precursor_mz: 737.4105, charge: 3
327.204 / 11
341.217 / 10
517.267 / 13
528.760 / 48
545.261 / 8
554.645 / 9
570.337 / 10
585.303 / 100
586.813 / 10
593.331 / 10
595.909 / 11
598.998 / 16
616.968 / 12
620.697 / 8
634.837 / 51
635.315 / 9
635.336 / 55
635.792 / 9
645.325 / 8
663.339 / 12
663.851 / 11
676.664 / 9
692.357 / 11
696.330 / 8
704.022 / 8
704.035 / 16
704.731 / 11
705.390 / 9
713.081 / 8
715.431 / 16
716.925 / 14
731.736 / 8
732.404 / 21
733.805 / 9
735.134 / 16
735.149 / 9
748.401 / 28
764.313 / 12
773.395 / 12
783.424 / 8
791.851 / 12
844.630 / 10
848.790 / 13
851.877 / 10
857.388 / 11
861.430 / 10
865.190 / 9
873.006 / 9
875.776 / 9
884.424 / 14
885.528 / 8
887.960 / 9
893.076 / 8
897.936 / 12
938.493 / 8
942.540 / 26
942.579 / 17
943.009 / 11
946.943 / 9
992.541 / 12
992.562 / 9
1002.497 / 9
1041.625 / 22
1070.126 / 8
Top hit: VQVKDSFDHLVGGIPVTLSAK
How sure: probable
Theoretical neutral mass: 2209.2107 Da
Intensity explained: 41%
Bonds covered: 6 of 20
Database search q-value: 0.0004
Order taken from the database: V1-V3, K4-H9, G13-I14, P15-K21
Fragment ions: b3 327.204; b9++ 528.760; b10++ 585.303; b11++ 634.837; b11++ iso1 635.336; b12++ 663.339; y7 715.431; precursor-NH3+++ 731.736; b14++ 748.401; y9 885.528; b17-H2O++ 887.960; y10 942.579; y11 1041.625

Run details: Species sampled: Bos taurus. The sample: material: feces; setting: rewilded free-ranging herd, forest and coastal foraging; extract: microbial cell protein, in-gel tryptic digest. Protein cleavage by trypsin. The peptides were measured on timsTOF Pro.